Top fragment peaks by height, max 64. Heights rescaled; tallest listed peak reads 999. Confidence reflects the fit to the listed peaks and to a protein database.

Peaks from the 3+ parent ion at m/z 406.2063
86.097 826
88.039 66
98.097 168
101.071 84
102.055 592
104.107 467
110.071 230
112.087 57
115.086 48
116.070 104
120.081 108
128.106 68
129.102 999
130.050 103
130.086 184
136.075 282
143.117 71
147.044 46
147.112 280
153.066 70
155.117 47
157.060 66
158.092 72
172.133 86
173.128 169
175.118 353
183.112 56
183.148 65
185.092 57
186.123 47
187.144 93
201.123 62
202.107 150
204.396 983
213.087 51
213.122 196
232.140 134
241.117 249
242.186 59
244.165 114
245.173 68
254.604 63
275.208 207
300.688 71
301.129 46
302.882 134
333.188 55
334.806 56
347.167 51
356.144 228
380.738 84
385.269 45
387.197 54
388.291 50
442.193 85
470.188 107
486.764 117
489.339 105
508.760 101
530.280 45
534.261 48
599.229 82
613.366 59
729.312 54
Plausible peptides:
1. [+26.0157]-VDDNEETIKK - fairly high, 85%
Mods: an acetaldehyde adduct on the N-terminus
Error: -1.0 ppm
Bonds covered: 8 of 9
Protein match: Adenylate kinase isoenzyme 1 (Ak1, Q9R0Y5)
Location: 139-148
Taxon: Mus musculus
Precursor neutral mass: 1215.597 Da
Peak identities:
147.112: y1
275.208: y2
388.291: y3
489.339: y4
245.173: y4++
241.117: b2
356.144: b3
470.188: b4
599.229: b5
129.102: y1-H2O
130.086: y1-NH3
300.688: y5-H2O++
98.097: a1
213.122: a2
442.193: a4
86.097: imm. L/I
88.039: imm. D
102.055: imm. E

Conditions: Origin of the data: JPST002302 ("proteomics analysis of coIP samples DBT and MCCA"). The sample comes from Mus musculus. Protease used: trypsin. The measurements used Q Exactive as the mass spectrometer and HCD for fragmentation.